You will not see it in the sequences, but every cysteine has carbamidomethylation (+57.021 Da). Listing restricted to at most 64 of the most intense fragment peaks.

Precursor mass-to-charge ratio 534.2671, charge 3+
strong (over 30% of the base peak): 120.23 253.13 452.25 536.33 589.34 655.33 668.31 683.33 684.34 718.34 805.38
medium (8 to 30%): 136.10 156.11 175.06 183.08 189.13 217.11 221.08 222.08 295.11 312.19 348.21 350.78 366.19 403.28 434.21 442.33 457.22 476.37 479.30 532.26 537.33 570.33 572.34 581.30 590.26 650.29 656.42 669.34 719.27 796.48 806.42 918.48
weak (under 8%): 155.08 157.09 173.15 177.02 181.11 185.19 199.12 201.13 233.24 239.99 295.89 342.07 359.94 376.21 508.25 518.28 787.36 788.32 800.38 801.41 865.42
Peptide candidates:
- HDLLGFLSEGGYRH [0.99]
Modified residues: none; Elemental formula: C72H105N21O21; Theoretical neutral mass: 1599.7794 Da; Explained intensity: 67%; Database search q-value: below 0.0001; Protein: Cystathionine beta-synthase (MSMEG_5270, A0R2X8); Organism: Mycolicibacterium smegmatis; Stretches of unproven order: H1-D2, G11-Y12
Labelled peaks:
m/z 683.33: b6
m/z 589.34: y5
m/z 805.38: y7
m/z 536.33: b5
m/z 718.34: y6
m/z 120.23: Imm-F
m/z 253.13: b2
m/z 684.34: b6 isotope
m/z 806.42: y7 isotope
m/z 156.11: y1
m/z 590.26: y5 isotope
m/z 366.19: b3
m/z 537.33: b5 isotope
m/z 295.11: y2-NH3 or y5 2+
m/z 532.26: y4
m/z 348.21: b3-H2O
m/z 796.48: b7
m/z 479.30: b4
m/z 719.27: y6 isotope
m/z 136.10: Imm-Y
m/z 442.33: b8 2+
m/z 457.22: y3-H2O
m/z 403.28: y7 2+
m/z 918.48: y8
m/z 312.19: y2
m/z 359.94: y6 2+
m/z 518.28: b5-H2O
m/z 788.32: y7-NH3
m/z 787.36: y7-H2O
m/z 865.42: b8-H2O

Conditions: Species: Mycolicibacterium smegmatis. Digestion of the proteins employed trypsin. The spectra were recorded on Orbitrap Fusion. Expect fragment mass errors of up to 0.5 m/z.